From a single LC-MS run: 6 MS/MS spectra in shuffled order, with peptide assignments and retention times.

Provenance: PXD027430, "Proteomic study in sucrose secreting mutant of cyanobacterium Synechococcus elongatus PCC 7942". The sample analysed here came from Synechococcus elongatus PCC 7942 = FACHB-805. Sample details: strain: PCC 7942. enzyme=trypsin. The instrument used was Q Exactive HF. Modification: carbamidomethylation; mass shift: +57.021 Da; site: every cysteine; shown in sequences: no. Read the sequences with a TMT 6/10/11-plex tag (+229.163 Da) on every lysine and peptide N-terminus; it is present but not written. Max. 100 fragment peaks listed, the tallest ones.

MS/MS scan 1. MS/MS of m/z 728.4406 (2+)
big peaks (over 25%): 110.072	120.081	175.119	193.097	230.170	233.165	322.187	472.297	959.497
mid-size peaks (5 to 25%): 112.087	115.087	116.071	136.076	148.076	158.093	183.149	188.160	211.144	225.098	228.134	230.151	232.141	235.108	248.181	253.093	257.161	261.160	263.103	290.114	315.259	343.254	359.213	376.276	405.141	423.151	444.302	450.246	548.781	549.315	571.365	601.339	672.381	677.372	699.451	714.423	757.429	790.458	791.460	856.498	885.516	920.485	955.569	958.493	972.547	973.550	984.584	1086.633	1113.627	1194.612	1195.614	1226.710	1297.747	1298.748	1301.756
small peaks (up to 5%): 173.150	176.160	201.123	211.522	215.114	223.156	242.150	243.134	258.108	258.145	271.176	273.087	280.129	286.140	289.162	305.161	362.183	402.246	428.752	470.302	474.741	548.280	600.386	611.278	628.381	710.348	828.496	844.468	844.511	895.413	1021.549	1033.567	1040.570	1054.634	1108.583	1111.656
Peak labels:
y1 +R 175.119
y4 +GAV 402.246
y6 +VV 600.386
y7 +V 699.451
y8 +E 828.496
y9 +G 885.516
y10 +V 984.584
y11 +E 1113.627
b1 +L 343.254
b2 +E 472.297
b3 +V 571.365
b4 +G 628.381
b5 +E 757.429
b6 +V 856.498
b7 +V 955.569
b8 +V 1054.634
b9 +G 1111.656
y1-NH3 158.093
y2-NH3 257.161
a1 315.259
a2 444.302
int. VGA 228.134
int. EVG 286.140
imm R-NH3 112.087
whole tag 230.170
Best match: LEVGEVVVGAVR
Conf.: 99%
Likely co-fragmented peptide: EIELEDHIENTGVALIR (3+), giving b3 601.339, b4 714.423, b6 958.493, y9 972.547
Eluted at 65.2 min

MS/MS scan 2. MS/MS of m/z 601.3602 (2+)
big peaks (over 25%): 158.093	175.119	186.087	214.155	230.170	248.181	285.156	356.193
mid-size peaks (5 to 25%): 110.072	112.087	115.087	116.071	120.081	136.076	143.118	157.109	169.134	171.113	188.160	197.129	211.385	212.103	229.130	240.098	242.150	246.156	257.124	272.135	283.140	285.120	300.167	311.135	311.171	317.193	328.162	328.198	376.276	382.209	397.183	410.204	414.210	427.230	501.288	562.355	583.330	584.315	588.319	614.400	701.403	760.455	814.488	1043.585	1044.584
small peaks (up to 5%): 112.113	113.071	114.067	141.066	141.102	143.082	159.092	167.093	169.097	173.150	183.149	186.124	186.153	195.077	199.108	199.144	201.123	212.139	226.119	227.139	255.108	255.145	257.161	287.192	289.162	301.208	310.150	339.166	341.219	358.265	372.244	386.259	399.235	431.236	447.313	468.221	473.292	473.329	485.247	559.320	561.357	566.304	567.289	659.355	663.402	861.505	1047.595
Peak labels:
y1 +R 175.119
y2 +N 289.162
y5 +ILV 614.400
b1 +G 287.192
b2 +V 386.259
b3 +S 473.292
b4 +D 588.319
b5 +I 701.403
b6 +L 814.488
y1-H2O 157.109
y1-NH3 158.093
y2-NH3 272.135
a2 358.265
imm R-NH3 112.087
whole tag 230.170
Best match: GVSDILVNR
Conf.: 99%
Eluted at 45.7 min

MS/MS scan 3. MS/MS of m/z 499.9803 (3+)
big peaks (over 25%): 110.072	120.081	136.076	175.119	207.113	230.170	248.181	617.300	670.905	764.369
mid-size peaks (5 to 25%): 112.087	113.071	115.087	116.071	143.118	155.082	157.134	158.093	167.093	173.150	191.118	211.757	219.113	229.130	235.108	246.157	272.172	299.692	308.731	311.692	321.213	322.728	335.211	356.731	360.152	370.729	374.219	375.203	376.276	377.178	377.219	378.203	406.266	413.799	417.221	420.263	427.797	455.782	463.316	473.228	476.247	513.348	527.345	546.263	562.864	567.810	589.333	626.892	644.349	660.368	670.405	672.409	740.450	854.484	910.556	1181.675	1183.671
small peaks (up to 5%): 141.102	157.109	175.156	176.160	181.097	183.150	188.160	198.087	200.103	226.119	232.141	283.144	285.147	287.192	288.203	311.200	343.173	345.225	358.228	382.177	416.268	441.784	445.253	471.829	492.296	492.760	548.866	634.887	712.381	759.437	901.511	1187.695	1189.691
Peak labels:
y1 +R 175.119
y2 +A 246.157
y3 +Q 374.219
y4 +A 445.253
y6 +AQ 644.349
y8 +PL 854.484
b1 +G 287.192
b2++ +K 322.728
b4++ +PL 427.797
b5++ +A 463.316
b6++ +Q 527.345
b7++ +A 562.864
b8++ +Q 626.892
y1-H2O 157.109
y1-NH3 158.093
y2-NH3 229.130
imm R-NH3 112.087
whole tag 230.170
Best match: GKPLAQAQAR
Conf.: 99%
Eluted at 18.0 min

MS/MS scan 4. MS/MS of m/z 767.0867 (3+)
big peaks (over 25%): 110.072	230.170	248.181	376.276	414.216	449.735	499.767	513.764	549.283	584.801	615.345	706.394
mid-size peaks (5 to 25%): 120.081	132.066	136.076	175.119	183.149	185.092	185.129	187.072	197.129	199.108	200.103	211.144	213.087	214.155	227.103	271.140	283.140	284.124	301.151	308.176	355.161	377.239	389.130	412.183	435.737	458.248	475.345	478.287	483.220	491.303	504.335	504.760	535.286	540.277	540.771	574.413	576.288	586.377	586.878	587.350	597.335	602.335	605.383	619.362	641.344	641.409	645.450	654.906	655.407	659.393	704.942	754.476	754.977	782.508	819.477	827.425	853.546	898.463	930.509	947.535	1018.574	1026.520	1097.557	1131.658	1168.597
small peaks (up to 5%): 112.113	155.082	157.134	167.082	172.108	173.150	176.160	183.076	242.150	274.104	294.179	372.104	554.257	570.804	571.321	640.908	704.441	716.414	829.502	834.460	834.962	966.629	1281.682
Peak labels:
y1 +K 376.276
y2 +D 491.303
y3 +Q 619.362
y4 +S 706.394
y5 +L 819.477
y6 +Q 947.535
y7 +A 1018.574
y8 +L 1131.658
b1 +F 377.239
b2 +T 478.287
b3 +H 615.345
b3++ 308.176
b5 +PD 827.425
b5++ 414.216
b6 +A 898.463
b6++ 449.735
b7 +Q 1026.520
b7++ 513.764
b8 +A 1097.557
b8++ 549.283
b9 +A 1168.597
b9++ 584.801
b10 +L 1281.682
b10++ 641.344
y3-NH3 602.335
y6-NH3 930.509
b3-H2O 597.335
b7-H2O++ 504.760
b8-H2O++ 540.277
b8-NH3++ 540.771
b9-NH3++ 576.288
a3 587.350
int. AL-CO 157.134
int. AQ-CO 172.108
int. PD-CO 185.092
int. AL 185.129
int. DA 187.072
int. AQ 200.103
int. PD 213.087
int. QL-CO 214.155
int. QL 242.150
int. AQA 271.140
int. PDA 284.124
int. PDAQ 412.183
int. PDAQA 483.220
int. PDAQAA 554.257
imm H 110.072
imm F 120.081
whole tag 230.170
Best match: FTHPDAQAALAQLSQDK
Conf.: 99%
Eluted at 61.8 min

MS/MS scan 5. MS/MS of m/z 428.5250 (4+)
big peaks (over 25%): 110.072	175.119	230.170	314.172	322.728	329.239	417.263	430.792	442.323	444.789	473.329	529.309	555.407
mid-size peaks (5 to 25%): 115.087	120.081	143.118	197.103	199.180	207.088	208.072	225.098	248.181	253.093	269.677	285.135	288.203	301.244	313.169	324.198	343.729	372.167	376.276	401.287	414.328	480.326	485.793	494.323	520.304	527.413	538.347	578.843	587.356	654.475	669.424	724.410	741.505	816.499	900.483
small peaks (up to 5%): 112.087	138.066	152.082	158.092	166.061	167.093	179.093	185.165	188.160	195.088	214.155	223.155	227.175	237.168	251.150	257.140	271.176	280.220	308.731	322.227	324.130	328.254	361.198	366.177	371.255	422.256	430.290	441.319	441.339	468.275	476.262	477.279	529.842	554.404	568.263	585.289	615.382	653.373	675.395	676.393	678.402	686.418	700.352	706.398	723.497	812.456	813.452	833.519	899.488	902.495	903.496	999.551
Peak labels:
y1 +K 376.276
y2 +P 473.329
y2++ 237.168
y4++ +GR 343.729
y5 +F 833.519
y5++ 417.263
y6++ +H 485.793
y6+++ 324.198
y7++ +S 529.309
y8++ +V 578.843
b1 +V 329.239
b2 +I 442.323
b3 +L 555.407
b4 +V 654.475
b5 +S 741.505
y4-NH3 669.424
y5-NH3 816.499
y6-NH3++ 477.279
y7-H2O++ 520.304
b5-H2O 723.497
a1 301.244
a2 414.328
a3 527.413
int. SH-CO 197.103
int. IL-CO 199.180
int. SH-H2O 207.088
int. SH 225.098
int. IL 227.175
int. HF-CO 257.140
int. HF 285.135
int. FGR 361.198
int. SHF 372.167
imm H 110.072
imm R-NH3 112.087
imm F 120.081
whole tag 230.170
Best match: VILVSHFGRPK
Conf.: 99%
Likely co-fragmented peptide: KGPFVADHLLR (4+), giving y1 175.119, y2 288.203, y3 401.287, y4 538.347, y5 653.373, y6 724.410
Eluted at 38.9 min

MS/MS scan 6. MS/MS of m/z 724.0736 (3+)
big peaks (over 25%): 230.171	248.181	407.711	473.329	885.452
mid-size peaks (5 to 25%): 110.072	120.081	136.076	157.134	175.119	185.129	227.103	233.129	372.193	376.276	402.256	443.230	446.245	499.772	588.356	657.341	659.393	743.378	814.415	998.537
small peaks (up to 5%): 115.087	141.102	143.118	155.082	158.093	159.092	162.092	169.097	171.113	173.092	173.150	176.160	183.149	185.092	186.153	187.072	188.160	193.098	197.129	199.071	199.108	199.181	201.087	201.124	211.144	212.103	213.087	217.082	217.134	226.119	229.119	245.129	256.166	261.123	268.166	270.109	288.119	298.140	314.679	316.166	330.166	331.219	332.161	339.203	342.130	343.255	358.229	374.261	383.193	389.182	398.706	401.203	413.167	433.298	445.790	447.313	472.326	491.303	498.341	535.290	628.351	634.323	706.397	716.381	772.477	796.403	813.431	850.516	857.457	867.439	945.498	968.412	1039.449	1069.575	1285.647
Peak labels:
y1 +K 376.276
y2 +P 473.329
y3 +D 588.356
y4 +A 659.393
y5 +L 772.477
b1 +T 331.219
b2 +A 402.256
b4 +PE 628.351
b5 +D 743.378
b6 +A 814.415
b7 +A 885.452
b8 +L 998.537
b9 +A 1069.575
b11 +TD 1285.647
b6-H2O 796.403
b7-H2O 867.439
a2 374.261
a7 857.457
int. AAL 256.166
int. ATD-H2O 270.109
int. ATD 288.119
int. APE 298.140
int. TDL 330.166
int. PED 342.130
int. LATD 401.203
int. APED 413.167
whole tag 230.171
Best match: TAPEDAALATDLLADPK
Conf.: 99%
Eluted at 76.4 min